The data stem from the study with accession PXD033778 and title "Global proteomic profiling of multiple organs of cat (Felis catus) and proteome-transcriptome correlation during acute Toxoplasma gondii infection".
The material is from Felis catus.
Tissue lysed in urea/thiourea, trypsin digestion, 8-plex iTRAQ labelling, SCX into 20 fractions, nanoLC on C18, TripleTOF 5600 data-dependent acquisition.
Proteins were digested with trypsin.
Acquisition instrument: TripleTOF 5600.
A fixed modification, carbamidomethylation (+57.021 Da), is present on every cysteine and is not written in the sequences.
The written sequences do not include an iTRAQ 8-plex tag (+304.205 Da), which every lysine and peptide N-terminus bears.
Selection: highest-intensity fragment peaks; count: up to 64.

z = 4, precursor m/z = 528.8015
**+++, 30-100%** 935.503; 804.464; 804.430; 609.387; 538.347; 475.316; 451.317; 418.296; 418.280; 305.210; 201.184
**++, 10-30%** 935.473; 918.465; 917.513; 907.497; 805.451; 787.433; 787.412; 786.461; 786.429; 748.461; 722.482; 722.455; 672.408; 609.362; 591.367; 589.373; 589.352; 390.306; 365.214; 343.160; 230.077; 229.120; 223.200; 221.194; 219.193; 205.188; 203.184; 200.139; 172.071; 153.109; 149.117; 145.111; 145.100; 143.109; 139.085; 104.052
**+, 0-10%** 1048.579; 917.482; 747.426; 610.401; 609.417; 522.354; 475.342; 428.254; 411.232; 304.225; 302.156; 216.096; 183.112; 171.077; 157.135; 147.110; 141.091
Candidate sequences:
1. IGNTGGMLDNILASK - secure
Elemental formula: C77[13C]14H158N24[15N]2O28S
Calculated monoisotopic mass: 2111.1870 Da
Precursor mass error: -4.8 ppm
Bonds covered: 12 of 14
Observed mass: 2111.177 Da
Matched peaks: {"M immonium": 104.052, "GN internal": 172.071, "NT internal": 216.096, "DN internal": 230.077, "tag ion": 305.210, "LDN internal": 343.160, "a1": 390.306, "y5^2+": 418.280, "b1": 418.296, "y1": 451.317, "b2": 475.316, "y2": 538.347, "b3": 589.352, "y3-H2O": 591.367, "y3": 609.387, "b4-H2O": 672.408, "y4": 722.482, "b5": 747.426, "b6-H2O": 786.429, "b6-NH3": 787.433, "b6": 804.464, "a7": 907.497, "b7-H2O": 917.482, "b7-NH3": 918.465, "b7": 935.503, "b8": 1048.579}